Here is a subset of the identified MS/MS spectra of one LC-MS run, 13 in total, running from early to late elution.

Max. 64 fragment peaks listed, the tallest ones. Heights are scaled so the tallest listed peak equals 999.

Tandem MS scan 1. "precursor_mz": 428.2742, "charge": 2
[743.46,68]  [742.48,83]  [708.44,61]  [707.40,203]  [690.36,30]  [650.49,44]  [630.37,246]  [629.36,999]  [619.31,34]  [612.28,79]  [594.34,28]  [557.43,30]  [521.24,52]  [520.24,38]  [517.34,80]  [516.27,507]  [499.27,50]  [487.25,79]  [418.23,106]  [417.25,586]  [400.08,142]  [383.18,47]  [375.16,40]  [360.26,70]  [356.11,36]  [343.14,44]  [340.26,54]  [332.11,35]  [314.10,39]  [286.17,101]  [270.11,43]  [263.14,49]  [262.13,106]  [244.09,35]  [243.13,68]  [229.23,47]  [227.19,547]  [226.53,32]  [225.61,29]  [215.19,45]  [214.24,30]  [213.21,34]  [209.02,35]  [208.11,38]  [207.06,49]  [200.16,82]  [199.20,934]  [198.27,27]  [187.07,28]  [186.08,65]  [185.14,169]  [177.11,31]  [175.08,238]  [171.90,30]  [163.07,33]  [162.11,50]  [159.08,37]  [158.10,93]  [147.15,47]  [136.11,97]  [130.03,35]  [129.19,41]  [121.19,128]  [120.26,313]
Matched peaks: y1 = 175.08; y4 = 360.26; y5 = 417.25; y6 = 516.27; y7 = 629.36; y8 = 742.48; b2 = 227.19; b3 = 340.26; y1-NH3 = 158.10; y3-NH3 = 286.17; y4-NH3 = 343.14; y6-NH3 = 499.27; a2 = 199.20; y5 iso1 = 418.23; y6 iso1 = 517.34; y7 iso1 = 630.37
Proposed sequence: IILVGGGAR (very high)

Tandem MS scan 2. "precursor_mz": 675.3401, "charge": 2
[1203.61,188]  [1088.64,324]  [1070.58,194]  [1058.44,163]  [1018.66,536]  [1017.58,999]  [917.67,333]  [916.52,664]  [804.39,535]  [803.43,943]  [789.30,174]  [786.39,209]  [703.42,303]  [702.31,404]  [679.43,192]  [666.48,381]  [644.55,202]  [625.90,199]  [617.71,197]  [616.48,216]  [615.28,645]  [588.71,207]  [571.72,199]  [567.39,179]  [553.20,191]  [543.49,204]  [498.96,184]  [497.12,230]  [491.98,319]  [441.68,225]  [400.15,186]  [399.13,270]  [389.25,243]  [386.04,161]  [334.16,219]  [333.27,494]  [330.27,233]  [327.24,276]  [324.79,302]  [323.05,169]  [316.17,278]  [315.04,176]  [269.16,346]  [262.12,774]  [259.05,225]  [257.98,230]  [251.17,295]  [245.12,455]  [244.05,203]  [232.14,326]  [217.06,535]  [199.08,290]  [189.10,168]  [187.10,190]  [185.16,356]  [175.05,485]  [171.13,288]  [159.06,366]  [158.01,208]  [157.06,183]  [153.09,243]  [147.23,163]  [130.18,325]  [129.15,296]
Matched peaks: y1 = 175.05; y3 = 389.25; y5 = 615.28; y6 = 702.31; y7 = 803.43; y8 = 916.52; y9 = 1017.58; y10 = 1088.64; b2 = 262.12; b3 = 333.27; y1-H2O = 157.06; y7-NH3 = 786.39; y10-H2O = 1070.58; b2-H2O = 244.05; b2-NH3 = 245.12; b3-H2O = 315.04; b3-NH3 = 316.17; precursor-H2O²⁺ = 666.48; y7 iso1 = 804.39; y8 iso1 = 917.67; y9 iso1 = 1018.66
Proposed sequence: M(+15.99)NATLTSPELTR (very high)

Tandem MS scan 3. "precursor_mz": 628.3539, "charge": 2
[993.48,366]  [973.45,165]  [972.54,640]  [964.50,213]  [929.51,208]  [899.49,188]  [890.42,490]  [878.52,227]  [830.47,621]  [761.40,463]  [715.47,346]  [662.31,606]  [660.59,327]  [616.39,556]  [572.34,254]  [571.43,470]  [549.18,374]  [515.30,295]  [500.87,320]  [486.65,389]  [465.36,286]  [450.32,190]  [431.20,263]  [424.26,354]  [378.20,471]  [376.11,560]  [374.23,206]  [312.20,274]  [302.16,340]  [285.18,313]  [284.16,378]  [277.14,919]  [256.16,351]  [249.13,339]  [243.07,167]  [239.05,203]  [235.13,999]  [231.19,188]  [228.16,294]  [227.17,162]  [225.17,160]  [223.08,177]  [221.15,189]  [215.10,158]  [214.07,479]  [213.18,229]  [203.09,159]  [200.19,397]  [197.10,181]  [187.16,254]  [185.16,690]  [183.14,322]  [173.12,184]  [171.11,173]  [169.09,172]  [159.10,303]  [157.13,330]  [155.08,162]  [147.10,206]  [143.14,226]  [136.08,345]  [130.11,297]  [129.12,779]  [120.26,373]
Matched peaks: y1 = 147.10; y4 = 374.23; y7 = 660.59; y9 = 830.47; y10 = 929.51; y11²⁺ = 500.87; b2 = 185.16; b3 = 256.16; y1-H2O = 129.12; y2-H2O = 200.19; b11-NH3 = 964.50; a2 = 157.13; a3 = 228.16; b6-H2O or y10²⁺ = 465.36
Proposed sequence: IAAAVGINGDVGAK (very high)

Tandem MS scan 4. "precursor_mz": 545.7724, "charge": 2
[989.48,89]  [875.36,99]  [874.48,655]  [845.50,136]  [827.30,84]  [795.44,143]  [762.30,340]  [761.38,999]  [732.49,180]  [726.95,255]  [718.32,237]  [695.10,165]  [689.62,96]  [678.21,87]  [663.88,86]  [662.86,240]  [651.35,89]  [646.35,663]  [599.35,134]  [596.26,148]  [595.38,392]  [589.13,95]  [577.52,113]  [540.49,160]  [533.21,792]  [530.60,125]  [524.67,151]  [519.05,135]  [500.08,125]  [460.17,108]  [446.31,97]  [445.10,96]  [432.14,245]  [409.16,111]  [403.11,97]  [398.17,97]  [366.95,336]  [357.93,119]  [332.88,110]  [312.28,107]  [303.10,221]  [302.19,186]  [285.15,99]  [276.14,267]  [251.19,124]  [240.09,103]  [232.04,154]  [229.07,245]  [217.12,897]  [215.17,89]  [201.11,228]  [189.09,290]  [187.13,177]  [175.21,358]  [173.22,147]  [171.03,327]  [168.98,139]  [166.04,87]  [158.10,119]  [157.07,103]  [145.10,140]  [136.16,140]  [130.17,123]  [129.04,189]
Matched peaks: y1 = 175.21; y2 = 232.04; y3 = 303.10; y4 = 432.14; y5 = 533.21; y6 = 646.35; y7 = 761.38; y8 = 874.48; y9 = 989.48; b2 = 217.12; b4 = 445.10; y1-H2O = 157.07; y1-NH3 = 158.10; y3-H2O = 285.15; b3-H2O = 312.28; a2 = 189.09; a3 = 302.19; y7 iso1 = 762.30; y8 iso1 = 875.36
Proposed sequence: TDLDLTEAGR (very high)

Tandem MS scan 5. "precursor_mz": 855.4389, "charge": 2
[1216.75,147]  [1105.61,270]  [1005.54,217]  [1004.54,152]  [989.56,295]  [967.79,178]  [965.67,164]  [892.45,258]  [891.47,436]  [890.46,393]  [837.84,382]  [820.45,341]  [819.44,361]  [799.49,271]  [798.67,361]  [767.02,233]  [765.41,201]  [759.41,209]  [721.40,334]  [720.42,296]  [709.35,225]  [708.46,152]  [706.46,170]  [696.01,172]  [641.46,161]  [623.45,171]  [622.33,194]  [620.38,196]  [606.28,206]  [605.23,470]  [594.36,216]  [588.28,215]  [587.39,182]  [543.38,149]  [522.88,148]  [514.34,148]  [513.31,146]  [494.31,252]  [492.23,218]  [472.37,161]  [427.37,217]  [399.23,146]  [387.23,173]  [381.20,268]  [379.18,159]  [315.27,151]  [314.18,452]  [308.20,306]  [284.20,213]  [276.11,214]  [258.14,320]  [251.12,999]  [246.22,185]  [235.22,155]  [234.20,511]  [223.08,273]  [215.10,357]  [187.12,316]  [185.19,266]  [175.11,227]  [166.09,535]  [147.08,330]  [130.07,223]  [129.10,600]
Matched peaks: y1 = 147.08; y2 = 276.11; y4 = 492.23; y5 = 605.23; y6 = 720.42; y7 = 819.44; y8 = 890.46; y9 = 989.56; y11 = 1216.75; b2 = 251.12; b3 = 308.20; b4 = 379.18; b5 = 494.31; b6 = 622.33; b7 = 721.40; b9 = 891.47; b11 = 1105.61; y1-H2O = 129.10; y2-H2O = 258.14; y3-H2O = 387.23; y5-H2O = 587.39; y5-NH3 = 588.28; a2 = 223.08; a6 = 594.36; y5 iso1 = 606.28; b9 iso1 = 892.45
Proposed sequence: LHGADQVVAVDLSEEK (very high)

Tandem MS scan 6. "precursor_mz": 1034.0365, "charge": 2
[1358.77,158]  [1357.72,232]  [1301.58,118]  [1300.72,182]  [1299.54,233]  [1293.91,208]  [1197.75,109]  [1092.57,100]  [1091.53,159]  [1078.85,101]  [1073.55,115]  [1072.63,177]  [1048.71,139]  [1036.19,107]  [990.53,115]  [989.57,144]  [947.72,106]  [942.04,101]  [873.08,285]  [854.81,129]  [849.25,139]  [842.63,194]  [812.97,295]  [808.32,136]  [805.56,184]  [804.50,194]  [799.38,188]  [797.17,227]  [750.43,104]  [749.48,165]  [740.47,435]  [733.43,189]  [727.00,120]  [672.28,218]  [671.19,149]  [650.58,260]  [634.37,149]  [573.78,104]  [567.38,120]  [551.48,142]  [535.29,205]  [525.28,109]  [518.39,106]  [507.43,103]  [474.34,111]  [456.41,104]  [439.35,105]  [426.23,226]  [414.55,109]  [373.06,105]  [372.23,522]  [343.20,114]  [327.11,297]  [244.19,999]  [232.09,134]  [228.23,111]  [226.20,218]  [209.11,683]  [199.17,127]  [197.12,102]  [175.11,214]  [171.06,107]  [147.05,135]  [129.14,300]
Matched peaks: y1 = 147.05; y2 = 244.19; y3 = 343.20; y11 = 1197.75; b2 = 209.11; b3 = 372.23; b4 = 535.29; b5 = 634.37; b6 = 733.43; b9 = 1072.63; b11 = 1299.54; y1-H2O = 129.14; y2-H2O = 226.20; b13-H2O²⁺ = 740.47; b3 iso1 = 373.06; b9 iso1 = 1073.55; b11 iso1 = 1300.72
Proposed sequence: AHYYVVHSDINPTQVVPK (very high)

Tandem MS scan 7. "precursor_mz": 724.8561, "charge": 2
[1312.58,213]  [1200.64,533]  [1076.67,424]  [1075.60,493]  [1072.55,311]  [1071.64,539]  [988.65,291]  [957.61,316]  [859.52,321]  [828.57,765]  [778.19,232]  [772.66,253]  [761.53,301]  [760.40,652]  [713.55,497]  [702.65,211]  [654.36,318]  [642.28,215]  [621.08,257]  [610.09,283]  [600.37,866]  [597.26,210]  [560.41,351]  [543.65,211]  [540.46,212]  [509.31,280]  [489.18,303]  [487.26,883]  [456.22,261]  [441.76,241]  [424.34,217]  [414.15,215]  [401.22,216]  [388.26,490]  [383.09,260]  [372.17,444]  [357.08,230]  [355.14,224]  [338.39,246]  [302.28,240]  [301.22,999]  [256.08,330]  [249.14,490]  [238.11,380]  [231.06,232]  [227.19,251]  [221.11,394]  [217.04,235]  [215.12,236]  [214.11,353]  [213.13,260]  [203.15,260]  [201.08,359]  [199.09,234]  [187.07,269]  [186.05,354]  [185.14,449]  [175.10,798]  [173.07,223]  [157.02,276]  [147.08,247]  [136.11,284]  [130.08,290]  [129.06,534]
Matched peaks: y1 = 175.10; y3 = 388.26; y4 = 487.26; y5 = 600.37; y6 = 713.55; y7 = 828.57; y8 = 957.61; y9 = 1071.64; y10 = 1200.64; b2 = 249.14; b2-H2O = 231.06; a2 = 221.11; y9 iso1 = 1072.55
Proposed sequence: M(+15.99)TENEDILVNVR (very high)

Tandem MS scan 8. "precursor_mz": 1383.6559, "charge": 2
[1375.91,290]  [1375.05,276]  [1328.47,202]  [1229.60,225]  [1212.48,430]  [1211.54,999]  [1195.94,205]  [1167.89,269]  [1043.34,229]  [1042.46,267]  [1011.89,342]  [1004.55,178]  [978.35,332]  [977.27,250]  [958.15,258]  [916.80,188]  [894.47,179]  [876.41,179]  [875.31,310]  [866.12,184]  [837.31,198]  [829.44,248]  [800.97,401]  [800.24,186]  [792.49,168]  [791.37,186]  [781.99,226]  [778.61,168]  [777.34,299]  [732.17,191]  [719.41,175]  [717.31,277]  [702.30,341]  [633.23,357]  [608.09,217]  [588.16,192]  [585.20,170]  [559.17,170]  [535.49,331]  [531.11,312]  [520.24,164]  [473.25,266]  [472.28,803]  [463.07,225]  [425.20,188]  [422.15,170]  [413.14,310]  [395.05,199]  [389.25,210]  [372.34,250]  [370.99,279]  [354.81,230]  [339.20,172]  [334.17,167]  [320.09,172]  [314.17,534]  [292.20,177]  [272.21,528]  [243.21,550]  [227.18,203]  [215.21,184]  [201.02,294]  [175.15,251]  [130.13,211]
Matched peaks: y1 = 175.15; y2 = 272.21; y3 = 370.99; y4 = 472.28; y7 = 791.37; y9 = 977.27; y11 = 1211.54; b2 = 243.21; b3 = 314.17; b4 = 413.14; b6 = 633.23; b8 = 875.31; b9 = 1004.55; b4-H2O = 395.05; a2 = 215.21; y4 iso1 = 473.25; b8 iso1 = 876.41; y11 iso1 = 1212.48
Proposed sequence: LEAVGYLEEYPQYPHGEFGDTVPR (very high)

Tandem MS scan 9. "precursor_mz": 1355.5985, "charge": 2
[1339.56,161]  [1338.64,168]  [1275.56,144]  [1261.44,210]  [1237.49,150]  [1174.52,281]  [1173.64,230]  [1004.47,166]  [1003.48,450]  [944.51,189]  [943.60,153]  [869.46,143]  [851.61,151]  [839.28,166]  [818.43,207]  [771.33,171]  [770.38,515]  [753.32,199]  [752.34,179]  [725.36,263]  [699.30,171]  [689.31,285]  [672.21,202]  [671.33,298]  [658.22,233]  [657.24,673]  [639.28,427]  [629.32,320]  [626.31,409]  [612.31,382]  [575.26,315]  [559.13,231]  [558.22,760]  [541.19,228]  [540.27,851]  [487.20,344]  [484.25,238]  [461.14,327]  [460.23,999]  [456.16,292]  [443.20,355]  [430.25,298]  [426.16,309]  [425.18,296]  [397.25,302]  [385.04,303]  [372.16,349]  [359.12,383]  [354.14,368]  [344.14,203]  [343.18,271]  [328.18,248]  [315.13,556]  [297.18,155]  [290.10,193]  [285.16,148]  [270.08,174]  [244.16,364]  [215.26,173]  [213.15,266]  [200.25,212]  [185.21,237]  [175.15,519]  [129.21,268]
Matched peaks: y1 = 175.15; y2 = 290.10; y4 = 460.23; y5 = 575.26; y6 = 689.31; y7 = 818.43; y9 = 1003.48; y11 = 1237.49; y12 = 1338.64; b2 = 129.21; b3 = 200.25; b4 = 315.13; b5 = 372.16; b6 = 443.20; b7 = 558.22; b8 = 657.24; b9 = 770.38; b10 = 869.46; y6-H2O = 671.33; b4-H2O = 297.18; b5-H2O = 354.14; b6-H2O = 425.18; b7-H2O = 540.27; b8-H2O = 639.28; b9-H2O = 752.34; a8 = 629.32; y4 iso1 = 461.14; b7-H2O iso1 = 541.19; b7 iso1 = 559.13; b8 iso1 = 658.22; b9 iso1 = 771.33; y9 iso1 = 1004.47; y12 iso1 = 1339.56
Proposed sequence: AGADGADVLVTDTWTSM(+15.99)GQENDGLDR (very high)

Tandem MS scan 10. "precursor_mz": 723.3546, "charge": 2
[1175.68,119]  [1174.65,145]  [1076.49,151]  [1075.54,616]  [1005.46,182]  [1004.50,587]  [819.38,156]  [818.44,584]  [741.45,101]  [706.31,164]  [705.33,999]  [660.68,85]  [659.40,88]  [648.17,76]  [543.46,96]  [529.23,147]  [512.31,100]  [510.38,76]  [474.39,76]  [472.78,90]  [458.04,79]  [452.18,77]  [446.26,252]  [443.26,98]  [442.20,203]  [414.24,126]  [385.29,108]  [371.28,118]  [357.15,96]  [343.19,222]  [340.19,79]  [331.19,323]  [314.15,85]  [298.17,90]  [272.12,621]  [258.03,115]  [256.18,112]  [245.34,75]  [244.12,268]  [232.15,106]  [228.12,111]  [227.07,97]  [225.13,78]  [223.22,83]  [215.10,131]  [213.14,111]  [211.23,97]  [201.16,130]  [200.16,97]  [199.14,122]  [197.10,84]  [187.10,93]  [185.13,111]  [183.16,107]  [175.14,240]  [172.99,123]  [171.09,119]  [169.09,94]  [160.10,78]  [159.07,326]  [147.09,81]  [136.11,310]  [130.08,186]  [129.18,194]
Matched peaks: y1 = 175.14; y2 = 232.15; y3 = 331.19; y4 = 446.26; y6 = 648.17; y7 = 705.33; y8 = 818.44; y9 = 1004.50; y10 = 1075.54; y11 = 1174.65; b2 = 172.99; b3 = 272.12; b4 = 371.28; b5 = 442.20; b7 = 741.45; y2-NH3 = 215.10; a3 = 244.12; a4 = 343.19; a5 = 414.24; immonium W = 159.07; y7 iso1 = 706.31; y8 iso1 = 819.38; y9 iso1 = 1005.46; y10 iso1 = 1076.49; y11 iso1 = 1175.68
Proposed sequence: DGVVAWLGSDDVGR (very high)

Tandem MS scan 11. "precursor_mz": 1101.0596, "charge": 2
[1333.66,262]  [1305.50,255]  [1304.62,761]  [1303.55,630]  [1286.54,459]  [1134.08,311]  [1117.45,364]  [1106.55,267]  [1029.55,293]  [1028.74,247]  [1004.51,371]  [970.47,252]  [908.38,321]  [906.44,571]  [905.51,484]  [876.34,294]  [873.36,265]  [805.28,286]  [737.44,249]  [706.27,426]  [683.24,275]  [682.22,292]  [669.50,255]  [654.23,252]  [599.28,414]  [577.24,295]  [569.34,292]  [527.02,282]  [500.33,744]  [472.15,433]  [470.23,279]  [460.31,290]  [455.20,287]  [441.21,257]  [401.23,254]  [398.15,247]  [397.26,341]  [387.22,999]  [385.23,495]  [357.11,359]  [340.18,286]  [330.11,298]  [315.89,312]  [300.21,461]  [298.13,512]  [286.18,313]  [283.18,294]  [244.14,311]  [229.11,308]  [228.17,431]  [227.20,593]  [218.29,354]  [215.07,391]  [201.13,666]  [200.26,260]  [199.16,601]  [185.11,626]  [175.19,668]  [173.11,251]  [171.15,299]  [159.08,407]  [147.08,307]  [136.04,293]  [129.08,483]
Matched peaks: y1 = 147.08; y2 = 218.29; y7 = 805.28; y8 = 906.44; y13 = 1303.55; b2 = 215.07; b3 = 330.11; b4 = 387.22; b5 = 500.33; b6 = 599.28; y1-H2O = 129.08
Proposed sequence: DVDGIVVSLPGTAATENMVNAK (high)

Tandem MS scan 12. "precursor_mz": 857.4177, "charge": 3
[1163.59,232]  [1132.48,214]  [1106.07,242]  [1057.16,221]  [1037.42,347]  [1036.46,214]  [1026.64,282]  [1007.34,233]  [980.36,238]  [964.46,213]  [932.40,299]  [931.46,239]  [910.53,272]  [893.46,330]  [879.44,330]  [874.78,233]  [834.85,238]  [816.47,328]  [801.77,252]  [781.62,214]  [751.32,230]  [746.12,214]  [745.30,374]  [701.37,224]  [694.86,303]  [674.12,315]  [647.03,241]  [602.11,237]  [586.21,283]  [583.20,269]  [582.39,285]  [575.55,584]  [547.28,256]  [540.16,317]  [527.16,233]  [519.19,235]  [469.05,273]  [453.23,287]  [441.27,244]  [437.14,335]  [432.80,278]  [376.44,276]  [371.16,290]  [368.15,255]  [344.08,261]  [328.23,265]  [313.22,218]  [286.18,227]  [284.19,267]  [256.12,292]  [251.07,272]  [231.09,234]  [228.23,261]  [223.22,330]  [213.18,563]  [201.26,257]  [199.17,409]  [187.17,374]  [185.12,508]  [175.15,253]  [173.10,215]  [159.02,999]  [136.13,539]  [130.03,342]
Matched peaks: y1 = 175.15; y7 = 879.44; y8 = 1026.64; y9 = 1163.59; y9²⁺ = 582.39; y12²⁺ = 745.30; y15²⁺ = 874.78; y16²⁺ = 931.46; b2 = 251.07; a2 = 223.22; y3 or b3 = 437.14; immonium Y = 136.13; immonium W = 159.02
Proposed sequence: SYWTTALAGMPDLHFEVVDVYR (high)

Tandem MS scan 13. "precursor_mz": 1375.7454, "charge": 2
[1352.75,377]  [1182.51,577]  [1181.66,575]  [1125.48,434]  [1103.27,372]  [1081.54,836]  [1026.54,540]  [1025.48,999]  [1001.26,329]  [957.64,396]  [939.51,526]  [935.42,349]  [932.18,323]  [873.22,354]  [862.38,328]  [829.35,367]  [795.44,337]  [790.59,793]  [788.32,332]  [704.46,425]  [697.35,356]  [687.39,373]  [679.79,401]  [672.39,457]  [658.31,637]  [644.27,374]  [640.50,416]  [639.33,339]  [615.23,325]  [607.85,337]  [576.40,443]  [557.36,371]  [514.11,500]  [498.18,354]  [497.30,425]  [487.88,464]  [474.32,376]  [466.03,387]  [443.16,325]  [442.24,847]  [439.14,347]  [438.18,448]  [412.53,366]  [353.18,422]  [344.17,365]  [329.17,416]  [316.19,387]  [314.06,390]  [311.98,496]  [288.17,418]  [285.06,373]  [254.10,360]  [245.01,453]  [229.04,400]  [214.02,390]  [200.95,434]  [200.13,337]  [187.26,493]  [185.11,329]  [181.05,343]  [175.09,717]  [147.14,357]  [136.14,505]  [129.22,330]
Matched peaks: y1 = 175.09; y2 = 288.17; y4 = 442.24; y10 = 1025.48; y12 = 1181.66; y16²⁺ = 790.59; y19²⁺ = 932.18; b7 = 704.46; b6-H2O = 615.23; y4 iso1 = 443.16; y10 iso1 = 1026.54
Proposed sequence: YNVANAALAVALLDAVGVSPEQAAPGLR (high)

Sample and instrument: The analysed material came from Mycolicibacterium smegmatis. Recorded for this sample: material: whole cells; medium: Middlebrook 7H9; time: mid-exponential phase (OD600 0.8); genotype: nagA deletion mutant. The sample was digested using trypsin. The instrument was Orbitrap Fusion. Fragments were measured at unit resolution, so match them within 0.5 m/z.